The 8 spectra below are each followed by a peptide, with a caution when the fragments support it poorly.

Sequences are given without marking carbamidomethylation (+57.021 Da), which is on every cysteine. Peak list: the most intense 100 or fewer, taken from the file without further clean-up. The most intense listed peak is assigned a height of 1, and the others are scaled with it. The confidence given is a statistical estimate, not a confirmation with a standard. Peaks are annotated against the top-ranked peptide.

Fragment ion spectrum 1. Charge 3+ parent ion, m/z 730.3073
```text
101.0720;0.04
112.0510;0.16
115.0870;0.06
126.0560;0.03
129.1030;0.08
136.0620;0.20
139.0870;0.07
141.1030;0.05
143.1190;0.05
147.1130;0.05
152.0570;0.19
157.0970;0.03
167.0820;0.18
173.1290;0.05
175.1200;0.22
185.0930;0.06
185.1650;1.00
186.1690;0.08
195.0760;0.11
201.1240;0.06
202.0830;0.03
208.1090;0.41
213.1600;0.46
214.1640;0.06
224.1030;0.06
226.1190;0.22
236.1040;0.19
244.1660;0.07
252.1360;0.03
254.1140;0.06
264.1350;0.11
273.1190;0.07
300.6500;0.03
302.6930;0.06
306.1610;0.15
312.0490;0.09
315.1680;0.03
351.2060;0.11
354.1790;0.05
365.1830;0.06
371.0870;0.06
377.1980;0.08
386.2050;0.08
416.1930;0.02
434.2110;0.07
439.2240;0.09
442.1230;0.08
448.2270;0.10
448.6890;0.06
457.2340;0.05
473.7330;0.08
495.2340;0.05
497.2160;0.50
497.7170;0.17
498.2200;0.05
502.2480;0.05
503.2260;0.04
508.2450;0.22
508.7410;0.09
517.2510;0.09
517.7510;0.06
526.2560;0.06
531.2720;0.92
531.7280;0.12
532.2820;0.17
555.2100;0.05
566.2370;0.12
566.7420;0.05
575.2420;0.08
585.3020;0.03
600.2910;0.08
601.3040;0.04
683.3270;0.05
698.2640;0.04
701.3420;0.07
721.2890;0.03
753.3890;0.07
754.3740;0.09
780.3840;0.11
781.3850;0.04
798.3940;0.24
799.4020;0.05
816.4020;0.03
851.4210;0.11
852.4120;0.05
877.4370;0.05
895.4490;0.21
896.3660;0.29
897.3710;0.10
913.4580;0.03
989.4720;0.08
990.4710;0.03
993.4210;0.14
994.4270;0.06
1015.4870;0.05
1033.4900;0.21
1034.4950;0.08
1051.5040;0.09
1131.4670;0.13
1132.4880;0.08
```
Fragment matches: none made
Peptide call: no peptide assigned

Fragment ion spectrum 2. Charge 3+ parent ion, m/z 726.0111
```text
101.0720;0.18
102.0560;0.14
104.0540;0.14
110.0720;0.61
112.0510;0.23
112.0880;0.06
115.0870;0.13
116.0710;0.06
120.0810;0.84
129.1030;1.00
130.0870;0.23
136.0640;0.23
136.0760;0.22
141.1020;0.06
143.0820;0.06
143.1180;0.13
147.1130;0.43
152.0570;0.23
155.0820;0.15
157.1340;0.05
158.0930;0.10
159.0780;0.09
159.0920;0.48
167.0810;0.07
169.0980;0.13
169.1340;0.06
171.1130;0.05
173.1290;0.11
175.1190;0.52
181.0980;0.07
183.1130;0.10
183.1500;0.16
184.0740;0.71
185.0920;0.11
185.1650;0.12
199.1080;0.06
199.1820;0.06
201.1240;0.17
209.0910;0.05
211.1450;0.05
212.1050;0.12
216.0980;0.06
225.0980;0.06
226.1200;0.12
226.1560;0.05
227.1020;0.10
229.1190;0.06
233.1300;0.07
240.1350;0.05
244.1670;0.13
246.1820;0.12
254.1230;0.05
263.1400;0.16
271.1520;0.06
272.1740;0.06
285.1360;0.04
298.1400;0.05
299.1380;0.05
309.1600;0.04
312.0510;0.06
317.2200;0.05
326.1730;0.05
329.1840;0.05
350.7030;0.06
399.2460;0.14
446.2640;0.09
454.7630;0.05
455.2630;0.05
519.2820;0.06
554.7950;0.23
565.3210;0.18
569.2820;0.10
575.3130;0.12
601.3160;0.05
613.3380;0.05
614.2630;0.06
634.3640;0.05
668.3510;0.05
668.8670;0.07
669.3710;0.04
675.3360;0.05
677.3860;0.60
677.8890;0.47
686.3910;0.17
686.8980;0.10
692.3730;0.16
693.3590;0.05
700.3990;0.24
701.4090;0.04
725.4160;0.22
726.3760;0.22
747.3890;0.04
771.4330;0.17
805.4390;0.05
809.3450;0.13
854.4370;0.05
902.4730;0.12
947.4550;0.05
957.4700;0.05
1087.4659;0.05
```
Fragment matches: 102.0560 = E immonium | 104.0540 = M immonium | 112.0880 = R-NH3 immonium | 136.0760 = Y immonium | 158.0930 = y(1)-NH3 | 159.0920 = W immonium | 175.1190 = y(1) | 350.7030 = y(6)++ | 700.3990 = y(6) | 747.3890 = b(7) | 771.4330 = y(7) | 902.4730 = y(8) | 1087.4659 = b(9)
Peptide call: RTTMVGTPY(ph)WMAPEVVTR selected as M+1
ID confidence: weak
Runners-up: RTTMVGT(ph)PYWMAPEVVTR selected as M+1 - very weak

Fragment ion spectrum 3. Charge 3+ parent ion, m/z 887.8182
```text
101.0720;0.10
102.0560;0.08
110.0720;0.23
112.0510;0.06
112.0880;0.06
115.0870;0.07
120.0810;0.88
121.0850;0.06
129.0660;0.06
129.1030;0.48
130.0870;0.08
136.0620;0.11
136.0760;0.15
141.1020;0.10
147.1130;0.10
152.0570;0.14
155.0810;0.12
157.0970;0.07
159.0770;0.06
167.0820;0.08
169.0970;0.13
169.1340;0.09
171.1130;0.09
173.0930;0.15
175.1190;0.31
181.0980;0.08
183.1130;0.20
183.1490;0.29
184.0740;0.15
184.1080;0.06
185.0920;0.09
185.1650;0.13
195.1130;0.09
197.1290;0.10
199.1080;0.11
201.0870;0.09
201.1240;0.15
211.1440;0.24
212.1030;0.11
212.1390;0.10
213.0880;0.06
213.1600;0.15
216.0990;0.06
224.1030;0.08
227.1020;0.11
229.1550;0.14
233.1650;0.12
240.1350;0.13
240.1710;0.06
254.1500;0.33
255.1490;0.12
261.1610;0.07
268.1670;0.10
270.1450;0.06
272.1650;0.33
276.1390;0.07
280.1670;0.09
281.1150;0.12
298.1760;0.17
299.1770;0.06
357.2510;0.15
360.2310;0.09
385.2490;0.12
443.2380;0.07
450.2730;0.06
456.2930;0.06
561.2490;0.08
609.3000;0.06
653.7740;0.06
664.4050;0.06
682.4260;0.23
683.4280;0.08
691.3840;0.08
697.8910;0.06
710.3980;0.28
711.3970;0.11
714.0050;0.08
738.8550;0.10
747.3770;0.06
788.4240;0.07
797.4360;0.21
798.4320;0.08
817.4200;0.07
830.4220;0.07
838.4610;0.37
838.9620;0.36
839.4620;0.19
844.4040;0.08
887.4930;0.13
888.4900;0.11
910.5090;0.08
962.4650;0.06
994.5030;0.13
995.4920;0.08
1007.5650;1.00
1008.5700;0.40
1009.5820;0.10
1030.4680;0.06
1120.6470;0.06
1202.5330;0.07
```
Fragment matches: 112.0880 = R-NH3 immonium | 175.1190 = y(1) | 183.1130 = b(2)-H2O | 201.1240 = b(2) | 254.1500 = b(3)-H2O | 255.1490 = y(2)-NH3 | 268.1670 = internal-PGI | 272.1650 = b(3) | 280.1670 = internal-PLS-H2O | 298.1760 = internal-PLS | 299.1770 = internal-PLS 13C | 357.2510 = a(4) | 385.2490 = b(4) | 443.2380 = y(4) | 664.4050 = b(7)-H2O | 682.4260 = b(7) | 683.4280 = b(7) 13C | 710.3980 = y(7) | 711.3970 = y(7) 13C | 797.4360 = y(8) | 798.4320 = y(8) 13C | 910.5090 = y(9) | 1007.5650 = y(10) | 1008.5700 = y(10) 13C | 1009.5820 = y(10) 13C2 | 1120.6470 = y(11)
Peptide call: ISALPLSPGSPGIVT(ph)AIPLSPAVGNPR
ID confidence: weak
Runners-up: ISALPLSPGS(ph)PGIVTAIPLSPAVGNPR - weak; ISALPLS(ph)PGSPGIVTAIPLSPAVGNPR - very weak

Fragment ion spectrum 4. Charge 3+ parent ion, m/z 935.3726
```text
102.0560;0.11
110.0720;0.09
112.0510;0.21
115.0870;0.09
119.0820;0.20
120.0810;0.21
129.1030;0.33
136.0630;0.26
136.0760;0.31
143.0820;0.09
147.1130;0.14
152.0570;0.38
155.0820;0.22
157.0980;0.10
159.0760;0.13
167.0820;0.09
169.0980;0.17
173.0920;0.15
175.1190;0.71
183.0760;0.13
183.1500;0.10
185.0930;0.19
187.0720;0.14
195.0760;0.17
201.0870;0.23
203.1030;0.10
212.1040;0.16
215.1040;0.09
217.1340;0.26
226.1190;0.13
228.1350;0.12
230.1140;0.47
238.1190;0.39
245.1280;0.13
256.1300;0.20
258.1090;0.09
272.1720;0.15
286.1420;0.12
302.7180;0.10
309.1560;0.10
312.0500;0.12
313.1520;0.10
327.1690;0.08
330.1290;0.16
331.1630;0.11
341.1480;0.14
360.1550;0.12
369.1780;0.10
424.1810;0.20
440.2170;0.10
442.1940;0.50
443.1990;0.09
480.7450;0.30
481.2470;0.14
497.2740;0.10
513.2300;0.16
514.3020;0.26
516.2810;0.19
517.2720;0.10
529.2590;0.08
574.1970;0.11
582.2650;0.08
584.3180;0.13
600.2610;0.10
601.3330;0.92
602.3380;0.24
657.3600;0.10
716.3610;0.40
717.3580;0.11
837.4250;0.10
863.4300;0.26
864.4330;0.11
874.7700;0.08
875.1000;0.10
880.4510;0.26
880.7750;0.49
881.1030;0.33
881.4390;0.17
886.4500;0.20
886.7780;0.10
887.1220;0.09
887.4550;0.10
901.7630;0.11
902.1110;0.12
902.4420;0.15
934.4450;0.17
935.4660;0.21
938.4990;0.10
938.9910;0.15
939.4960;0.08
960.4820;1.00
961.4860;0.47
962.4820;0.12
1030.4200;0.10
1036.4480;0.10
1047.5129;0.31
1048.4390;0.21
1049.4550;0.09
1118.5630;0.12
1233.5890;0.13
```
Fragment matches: 102.0560 = E immonium | 120.0810 = F immonium | 136.0760 = Y immonium | 175.1190 = y(1) | 212.1040 = b(2)-H2O | 230.1140 = b(2) | 238.1190 = internal-PGT-H2O | 256.1300 = internal-PGT | 258.1090 = internal-ADA | 313.1520 = b(3)-H2O | 327.1690 = internal-PGTA | 331.1630 = b(3) | 360.1550 = internal-PFD | 442.1940 = b(4)-H2O | 443.1990 = b(4)-H2O 13C | 480.7450 = y(8)++ | 481.2470 = y(8)++ 13C | 497.2740 = y(4)-NH3 | 513.2300 = b(5)-H2O | 514.3020 = y(4) | 601.3330 = y(5) | 602.3380 = y(5) 13C | 716.3610 = y(6) | 717.3580 = y(6) 13C | 863.4300 = y(7) | 864.4330 = y(7) 13C | 960.4820 = y(8) | 961.4860 = y(8) 13C | 962.4820 = y(8) 13C2 | 1047.5129 = y(9) | 1118.5630 = y(10) | 1233.5890 = y(11)
Peptide call: TQTEATS(ph)DS(ph)YPGTADASPFDSPLER selected as M+1
ID confidence: very weak
Runners-up: TQTEATSDS(ph)YPGT(ph)ADASPFDSPLER selected as M+1 - very weak; TQTEAT(ph)SDS(ph)YPGTADASPFDSPLER selected as M+1 - very weak; TQTEATSDS(ph)Y(ph)PGTADASPFDSPLER selected as M+1 - very weak

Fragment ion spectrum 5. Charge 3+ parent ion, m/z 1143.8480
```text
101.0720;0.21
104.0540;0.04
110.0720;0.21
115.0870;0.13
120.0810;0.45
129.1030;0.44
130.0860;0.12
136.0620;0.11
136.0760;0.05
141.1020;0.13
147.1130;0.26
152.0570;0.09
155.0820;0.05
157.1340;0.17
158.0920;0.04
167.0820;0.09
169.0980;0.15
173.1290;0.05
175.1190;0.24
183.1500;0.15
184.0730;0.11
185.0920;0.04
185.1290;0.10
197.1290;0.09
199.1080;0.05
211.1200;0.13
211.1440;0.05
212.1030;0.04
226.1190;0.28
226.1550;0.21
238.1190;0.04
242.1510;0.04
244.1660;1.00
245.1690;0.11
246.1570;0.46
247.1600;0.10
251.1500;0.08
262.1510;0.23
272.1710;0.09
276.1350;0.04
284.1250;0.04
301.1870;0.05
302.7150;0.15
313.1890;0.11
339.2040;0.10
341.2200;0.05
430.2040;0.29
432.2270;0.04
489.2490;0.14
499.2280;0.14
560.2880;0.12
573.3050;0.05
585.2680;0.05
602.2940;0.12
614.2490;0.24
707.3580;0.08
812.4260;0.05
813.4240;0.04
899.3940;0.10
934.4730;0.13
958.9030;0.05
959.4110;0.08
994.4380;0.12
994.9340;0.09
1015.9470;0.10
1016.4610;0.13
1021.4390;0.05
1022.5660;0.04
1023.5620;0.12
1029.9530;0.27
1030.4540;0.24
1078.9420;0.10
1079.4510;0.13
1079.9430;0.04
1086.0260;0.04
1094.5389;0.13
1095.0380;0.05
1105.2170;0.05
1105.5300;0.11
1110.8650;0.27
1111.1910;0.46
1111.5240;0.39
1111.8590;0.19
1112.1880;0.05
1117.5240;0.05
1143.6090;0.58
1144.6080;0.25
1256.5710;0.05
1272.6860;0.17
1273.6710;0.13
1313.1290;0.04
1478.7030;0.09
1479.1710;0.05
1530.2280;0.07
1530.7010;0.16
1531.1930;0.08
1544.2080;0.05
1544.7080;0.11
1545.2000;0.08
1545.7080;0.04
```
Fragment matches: 101.0720 = Q immonium | 104.0540 = M immonium | 120.0810 = F immonium | 129.1030 = y(1)-H2O | 130.0860 = y(1)-NH3 | 147.1130 = y(1) | 158.0920 = b(3)++ | 211.1200 = b(2)-NH3 | 226.1550 = y(2)-H2O | 244.1660 = y(2) | 245.1690 = y(2) 13C | 276.1350 = internal-FAG | 339.2040 = internal-PQL | 341.2200 = internal-LGGL | 430.2040 = b(4) | 432.2270 = y(4) | 489.2490 = y(5) | 499.2280 = b(5)-H3PO4 | 560.2880 = y(6) | 585.2680 = b(11)-H3PO4++ | 614.2490 = b(6)-H3PO4 | 707.3580 = y(7) | 899.3940 = b(9)-H3PO4 | 934.4730 = y(10) | 958.9030 = b(19)-H3PO4++ | 959.4110 = b(19)-H3PO4++ 13C | 994.4380 = b(20)-H3PO4++ | 994.9340 = b(20)-H3PO4++ 13C | 1029.9530 = b(21)-H3PO4++ | 1030.4540 = b(21)-H3PO4++ 13C | 1078.9420 = b(21)++ | 1079.4510 = b(21)++ 13C | 1110.8650 = p-H3PO4+++ | 1111.1910 = p-H3PO4+++ 13C | 1111.5240 = p-H3PO4+++ 13C2 | 1111.8590 = p-H3PO4+++ 13C3 | 1272.6860 = y(13) | 1478.7030 = b(31)-H3PO4++ | 1544.2080 = b(32)-H3PO4++ | 1544.7080 = b(32)-H3PO4++ 13C | 1545.2000 = b(32)-H3PO4++ 13C2 | 1545.7080 = b(32)-H3PO4++ 13C3
Peptide call: ARSDS(ph)DVADRNQGGSTGMEAAPQLGGLFAGGMPK selected as M+1
ID confidence: moderate
Runners-up: ARSDSDVADRNQGGS(ph)TGMEAAPQLGGLFAGGMPK selected as M+1 - very weak; ARSDSDVADRNQGGST(ph)GMEAAPQLGGLFAGGMPK selected as M+1 - very weak

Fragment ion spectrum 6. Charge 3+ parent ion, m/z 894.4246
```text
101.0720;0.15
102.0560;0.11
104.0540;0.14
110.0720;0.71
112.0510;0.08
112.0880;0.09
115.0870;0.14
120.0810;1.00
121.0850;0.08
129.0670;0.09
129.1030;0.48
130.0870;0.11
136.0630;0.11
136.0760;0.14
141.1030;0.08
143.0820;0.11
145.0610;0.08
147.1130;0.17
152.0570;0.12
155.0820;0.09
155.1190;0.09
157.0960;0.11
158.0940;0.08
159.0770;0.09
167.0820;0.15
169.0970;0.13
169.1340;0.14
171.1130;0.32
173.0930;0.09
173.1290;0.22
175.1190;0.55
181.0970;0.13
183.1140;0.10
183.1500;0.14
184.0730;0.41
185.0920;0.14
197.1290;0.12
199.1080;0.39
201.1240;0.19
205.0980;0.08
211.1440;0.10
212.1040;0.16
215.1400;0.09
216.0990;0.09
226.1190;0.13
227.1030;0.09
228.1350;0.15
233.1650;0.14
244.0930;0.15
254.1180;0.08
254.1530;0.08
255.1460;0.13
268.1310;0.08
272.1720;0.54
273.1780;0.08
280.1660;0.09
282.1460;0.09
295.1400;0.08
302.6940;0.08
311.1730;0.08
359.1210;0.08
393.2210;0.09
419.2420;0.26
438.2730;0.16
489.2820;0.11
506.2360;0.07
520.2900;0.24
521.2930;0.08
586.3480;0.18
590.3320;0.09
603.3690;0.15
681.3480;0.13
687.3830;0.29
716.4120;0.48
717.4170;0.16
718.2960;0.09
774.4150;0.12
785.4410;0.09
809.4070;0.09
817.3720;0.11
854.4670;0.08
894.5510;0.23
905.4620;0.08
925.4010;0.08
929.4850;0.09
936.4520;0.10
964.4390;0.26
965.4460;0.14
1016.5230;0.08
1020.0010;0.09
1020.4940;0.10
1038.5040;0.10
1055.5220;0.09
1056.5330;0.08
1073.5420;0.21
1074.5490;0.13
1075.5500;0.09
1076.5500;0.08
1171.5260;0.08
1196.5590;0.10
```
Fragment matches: 110.0720 = H immonium | 112.0880 = R-NH3 immonium | 120.0810 = F immonium | 121.0850 = F immonium 13C | 145.0610 = b(2) | 158.0940 = y(1)-NH3 | 175.1190 = y(1) | 244.0930 = internal-DGA | 255.1460 = y(2)-NH3 | 272.1720 = y(2) | 273.1780 = y(2) 13C | 393.2210 = y(7)-H3PO4++ | 419.2420 = y(3) | 520.2900 = y(4) | 521.2930 = y(4) 13C | 716.4120 = y(6) | 717.4170 = y(6) 13C | 785.4410 = y(7)-H3PO4 | 925.4010 = b(10) | 929.4850 = y(9)-H3PO4 | 1016.5230 = y(10)-H3PO4 | 1038.5040 = b(11) | 1073.5420 = y(11)-H3PO4 | 1074.5490 = y(11)-H3PO4 13C | 1075.5500 = y(11)-H3PO4 13C2 | 1076.5500 = y(11)-H3PO4 13C3 | 1171.5260 = y(11) | 1196.5590 = b(13)
Peptide call: GSDGATLAHDLSALSLGSGSS(ph)PVTFPR selected as M+1
ID confidence: strong
Calculated monoisotopic mass: 2679.2541 Da
Intensity explained: 38%

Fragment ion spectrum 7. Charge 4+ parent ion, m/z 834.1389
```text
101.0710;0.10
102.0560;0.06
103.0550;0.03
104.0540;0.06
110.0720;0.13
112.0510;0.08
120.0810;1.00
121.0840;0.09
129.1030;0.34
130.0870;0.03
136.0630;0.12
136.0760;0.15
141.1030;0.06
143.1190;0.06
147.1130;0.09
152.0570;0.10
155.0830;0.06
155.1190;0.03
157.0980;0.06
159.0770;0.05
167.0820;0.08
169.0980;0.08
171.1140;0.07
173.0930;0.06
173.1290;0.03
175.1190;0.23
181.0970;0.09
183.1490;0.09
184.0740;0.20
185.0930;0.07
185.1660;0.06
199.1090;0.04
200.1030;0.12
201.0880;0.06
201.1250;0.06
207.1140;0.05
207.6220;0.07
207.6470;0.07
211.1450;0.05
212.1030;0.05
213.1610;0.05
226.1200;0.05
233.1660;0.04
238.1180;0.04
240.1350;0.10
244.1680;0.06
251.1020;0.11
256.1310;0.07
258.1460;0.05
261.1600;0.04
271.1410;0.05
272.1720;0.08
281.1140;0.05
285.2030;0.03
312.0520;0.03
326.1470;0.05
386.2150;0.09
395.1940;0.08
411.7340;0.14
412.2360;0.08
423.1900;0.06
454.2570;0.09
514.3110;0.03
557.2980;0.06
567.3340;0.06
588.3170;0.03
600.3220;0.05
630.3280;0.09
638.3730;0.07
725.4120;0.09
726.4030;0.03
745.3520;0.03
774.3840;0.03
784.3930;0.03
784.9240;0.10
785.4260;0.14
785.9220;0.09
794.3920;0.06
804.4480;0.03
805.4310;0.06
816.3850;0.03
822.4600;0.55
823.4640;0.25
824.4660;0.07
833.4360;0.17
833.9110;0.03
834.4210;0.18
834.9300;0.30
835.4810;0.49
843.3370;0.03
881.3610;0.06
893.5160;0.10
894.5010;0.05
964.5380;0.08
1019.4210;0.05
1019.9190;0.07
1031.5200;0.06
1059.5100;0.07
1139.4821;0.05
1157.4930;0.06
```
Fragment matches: 101.0710 = Q immonium | 104.0540 = M immonium | 110.0720 = H immonium | 136.0760 = Y immonium | 175.1190 = y(1) | 238.1180 = internal-APS-H2O | 240.1350 = internal-AAP | 256.1310 = internal-APS | 258.1460 = internal-GSL | 271.1410 = internal-AQA | 285.2030 = b(2) | 411.7340 = y(8)++ | 412.2360 = y(8)++ 13C | 454.2570 = y(4) | 567.3340 = y(5) | 630.3280 = b(5)-H3PO4 | 638.3730 = y(6) | 725.4120 = y(7) | 745.3520 = b(6)-H3PO4 | 804.4480 = y(8)-H2O | 805.4310 = y(8)-NH3 | 822.4600 = y(8) | 823.4640 = y(8) 13C | 824.4660 = y(8) 13C2 | 843.3370 = b(6) | 964.5380 = y(10) | 1019.4210 = b(18)-H2O++ | 1019.9190 = b(18)-NH3++ | 1059.5100 = b(10)-H3PO4 | 1139.4821 = b(10)-H2O | 1157.4930 = b(10)
Peptide call: RKT(ph)MMDGGSLPS(ph)PTYTATIAQAAPSAIAAHR selected as M+2
ID confidence: weak
Runners-up: RKT(ph)MMDGGSLPSPTYTAT(ph)IAQAAPSAIAAHR selected as M+2 - very weak; RKT(ph)MMDGGSLPSPTYT(ph)ATIAQAAPSAIAAHR selected as M+2 - very weak; RKT(ph)MMDGGSLPSPTY(ph)TATIAQAAPSAIAAHR selected as M+2 - very weak

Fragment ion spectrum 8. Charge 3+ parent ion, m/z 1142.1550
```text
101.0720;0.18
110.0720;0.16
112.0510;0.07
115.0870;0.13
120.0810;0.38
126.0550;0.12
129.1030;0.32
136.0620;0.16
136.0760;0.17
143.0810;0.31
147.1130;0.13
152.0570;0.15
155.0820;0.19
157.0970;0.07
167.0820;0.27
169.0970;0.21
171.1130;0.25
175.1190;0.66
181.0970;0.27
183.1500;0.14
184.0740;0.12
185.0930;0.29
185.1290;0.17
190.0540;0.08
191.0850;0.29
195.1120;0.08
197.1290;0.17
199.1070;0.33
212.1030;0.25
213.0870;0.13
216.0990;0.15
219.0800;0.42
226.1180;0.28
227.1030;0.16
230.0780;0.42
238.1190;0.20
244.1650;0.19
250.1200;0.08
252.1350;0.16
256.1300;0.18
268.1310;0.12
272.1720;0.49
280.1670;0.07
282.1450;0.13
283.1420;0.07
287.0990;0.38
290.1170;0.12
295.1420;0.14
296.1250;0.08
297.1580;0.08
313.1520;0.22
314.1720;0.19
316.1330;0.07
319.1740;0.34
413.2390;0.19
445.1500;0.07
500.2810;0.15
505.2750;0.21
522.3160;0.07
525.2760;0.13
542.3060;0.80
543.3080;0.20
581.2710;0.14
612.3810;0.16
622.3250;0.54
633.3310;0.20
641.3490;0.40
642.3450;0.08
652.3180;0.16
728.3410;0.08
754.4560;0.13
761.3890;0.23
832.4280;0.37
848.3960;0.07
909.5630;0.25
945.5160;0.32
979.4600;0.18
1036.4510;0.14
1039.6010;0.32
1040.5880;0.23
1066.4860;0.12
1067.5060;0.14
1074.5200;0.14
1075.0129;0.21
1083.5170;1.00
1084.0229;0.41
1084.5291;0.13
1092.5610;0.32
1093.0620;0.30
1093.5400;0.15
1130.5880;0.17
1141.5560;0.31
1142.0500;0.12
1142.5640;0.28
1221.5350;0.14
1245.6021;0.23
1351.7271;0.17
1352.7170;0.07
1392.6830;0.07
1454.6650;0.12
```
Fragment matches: 101.0720 = Q immonium | 110.0720 = H immonium | 136.0760 = Y immonium | 175.1190 = y(1) | 191.0850 = a(2) | 219.0800 = b(2) | 272.1720 = y(2) | 290.1170 = b(3) | 652.3180 = y(5) | 848.3960 = y(15)++ | 979.4600 = y(8) | 1066.4860 = y(9) | 1454.6650 = y(12)
Peptide call: SMAPSMASASGMRS(ph)PPTPGSPYQSPTEHNEPR selected as M+2
ID confidence: very weak
Runners-up: SMAPSMAS(ph)ASGMRSPPTPGSPYQSPTEHNEPR selected as M+2 - very weak; SMAPS(ph)MASASGMRSPPTPGSPYQSPTEHNEPR selected as M+2 - very weak; SMAPSMASAS(ph)GMRSPPTPGSPYQSPTEHNEPR selected as M+2 - very weak

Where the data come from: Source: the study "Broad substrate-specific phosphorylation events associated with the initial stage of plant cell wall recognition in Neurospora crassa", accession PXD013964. Sample from Neurospora crassa. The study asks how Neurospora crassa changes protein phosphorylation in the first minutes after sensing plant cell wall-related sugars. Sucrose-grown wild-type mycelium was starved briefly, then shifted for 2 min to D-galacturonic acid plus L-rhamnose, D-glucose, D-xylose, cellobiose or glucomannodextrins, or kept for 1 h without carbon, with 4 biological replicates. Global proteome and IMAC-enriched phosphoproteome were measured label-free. Digestion: trypsin. The experiment used Q Exactive as its mass spectrometer.